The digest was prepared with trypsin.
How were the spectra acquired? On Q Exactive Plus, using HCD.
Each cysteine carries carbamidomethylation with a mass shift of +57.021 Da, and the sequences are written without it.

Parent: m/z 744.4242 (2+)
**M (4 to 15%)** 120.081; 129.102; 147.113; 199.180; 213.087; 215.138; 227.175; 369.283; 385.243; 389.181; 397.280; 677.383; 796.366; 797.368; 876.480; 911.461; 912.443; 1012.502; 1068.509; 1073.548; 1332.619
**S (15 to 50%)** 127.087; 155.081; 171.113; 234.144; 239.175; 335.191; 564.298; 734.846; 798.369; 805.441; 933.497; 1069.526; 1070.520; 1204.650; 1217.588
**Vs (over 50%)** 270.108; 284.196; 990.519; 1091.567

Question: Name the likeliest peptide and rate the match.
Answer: VAIITGGAGAIGTATSK [0.99]

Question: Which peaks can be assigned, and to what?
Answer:
m/z 147.113: y_1
m/z 234.144: y_2
m/z 335.191: y_3
m/z 564.298: y_6
m/z 677.383: y_7
m/z 805.441: y_9
m/z 876.480: y_10
m/z 933.497: y_11
m/z 990.519: y_12
m/z 1091.567: y_13
m/z 1204.650: y_14
m/z 171.113: b_2
m/z 284.196: b_3
m/z 397.280: b_4
m/z 129.102: y_1-H2O
m/z 1073.548: y_13-H2O
m/z 369.283: a_4
m/z 199.180: internal II-CO
m/z 215.138: internal IT
m/z 227.175: internal II
m/z 385.243: internal IITG

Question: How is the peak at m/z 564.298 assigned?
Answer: Assignment for m/z 564.298: y_6, i.e. the last 6 residues (GTATSK), charge 1+.

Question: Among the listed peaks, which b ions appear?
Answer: b2, b3 and b4.

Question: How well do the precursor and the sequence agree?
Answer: Theory gives m/z 744.4250; the error is then -1.1 ppm.